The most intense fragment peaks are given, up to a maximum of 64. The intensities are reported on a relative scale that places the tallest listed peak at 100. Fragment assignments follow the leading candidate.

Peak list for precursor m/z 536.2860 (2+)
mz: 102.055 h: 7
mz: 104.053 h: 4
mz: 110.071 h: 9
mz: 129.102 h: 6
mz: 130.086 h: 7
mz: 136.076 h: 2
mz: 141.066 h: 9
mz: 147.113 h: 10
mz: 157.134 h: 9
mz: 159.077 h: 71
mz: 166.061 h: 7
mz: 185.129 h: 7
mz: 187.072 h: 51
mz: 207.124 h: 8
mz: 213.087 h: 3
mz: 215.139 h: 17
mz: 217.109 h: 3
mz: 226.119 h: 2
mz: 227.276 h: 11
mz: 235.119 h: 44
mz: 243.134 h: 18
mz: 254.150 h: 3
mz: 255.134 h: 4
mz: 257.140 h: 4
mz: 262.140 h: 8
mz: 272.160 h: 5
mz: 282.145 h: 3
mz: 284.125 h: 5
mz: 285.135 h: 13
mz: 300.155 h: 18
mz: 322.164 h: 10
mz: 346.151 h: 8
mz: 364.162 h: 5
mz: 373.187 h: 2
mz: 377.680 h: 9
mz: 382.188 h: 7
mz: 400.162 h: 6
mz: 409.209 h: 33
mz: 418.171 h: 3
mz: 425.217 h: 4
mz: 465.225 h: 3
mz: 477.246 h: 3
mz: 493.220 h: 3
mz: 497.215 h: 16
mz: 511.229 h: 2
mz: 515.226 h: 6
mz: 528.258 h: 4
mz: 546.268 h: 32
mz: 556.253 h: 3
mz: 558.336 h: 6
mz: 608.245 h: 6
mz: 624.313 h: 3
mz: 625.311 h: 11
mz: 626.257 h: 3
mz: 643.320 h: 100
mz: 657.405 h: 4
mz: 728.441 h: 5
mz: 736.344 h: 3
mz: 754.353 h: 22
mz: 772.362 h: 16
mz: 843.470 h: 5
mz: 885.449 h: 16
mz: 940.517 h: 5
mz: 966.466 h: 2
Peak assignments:
558.34  y5
657.41  y6 +V
728.44  y7 +A
843.47  y8 +D
940.52  y9 +P
104.05  Imm-M
Top hit: MPDAVALAQR [90%]
Molecular formula: C45H78N14O14S | Calculated monoisotopic mass: 1070.5543 Da | Share of listed intensity explained: 4% | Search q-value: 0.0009 | Observed mass: 1070.557 Da | Order taken from the database: A6-R10

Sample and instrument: The proteins underwent trypsin digestion. The fragmentation method was HCD.